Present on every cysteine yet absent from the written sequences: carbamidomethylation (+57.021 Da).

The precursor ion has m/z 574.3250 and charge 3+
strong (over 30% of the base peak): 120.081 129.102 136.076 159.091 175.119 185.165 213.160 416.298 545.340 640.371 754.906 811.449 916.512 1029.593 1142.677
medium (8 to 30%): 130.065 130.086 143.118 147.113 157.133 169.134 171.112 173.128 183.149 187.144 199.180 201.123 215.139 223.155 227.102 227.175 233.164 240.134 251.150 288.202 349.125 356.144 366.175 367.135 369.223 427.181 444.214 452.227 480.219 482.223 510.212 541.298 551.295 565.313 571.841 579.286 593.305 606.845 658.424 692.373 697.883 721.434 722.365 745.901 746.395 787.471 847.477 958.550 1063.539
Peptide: VLNDHLLEELEKLR
Estimated probability: 0.99
Runners-up: none found
Modified residues: none | Formula: C76H129N21O24 | Intensity explained: 61% | Bond coverage: 13 of 13 | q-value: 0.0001 | Residues whose order the peaks leave open: none
Assignments: y1+ at 175.12 | y2+ at 288.20 | y3+ at 416.30 | y4+ at 545.34 | y5+ at 658.42 | y6+ at 787.47 | y7+ at 916.51 | y8+ at 1029.59 | y9+ at 1142.68 | y9++ at 571.84 | y10++ at 640.37 | y11++ at 697.88 | y12++ at 754.91 | y13++ at 811.45 | y13+++ at 541.30 | b2+ at 213.16 | b5+ at 579.29 | b6+ at 692.37 | b9+ at 1063.54 | y12-H2O++ at 745.90 | y12-NH3++ at 746.40 | a2+ at 185.17 | a5+ at 551.30 | LL-CO internal at 199.18 | HL-CO internal at 223.16 | LL internal at 227.18 | HL internal at 251.15 | DHL internal at 366.18 | NDH internal at 367.14 | LNDH internal at 480.22

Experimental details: Taxon: Moorella thermoacetica ATCC 39073. Sample details: strain: ATCC 39073; material: spores; treatment: sporulation at 55 °C; medium: meat liver agar; extract: total spore protein extract. For digestion, trypsin was used. How were the spectra acquired? On Exactive Plus, using HCD.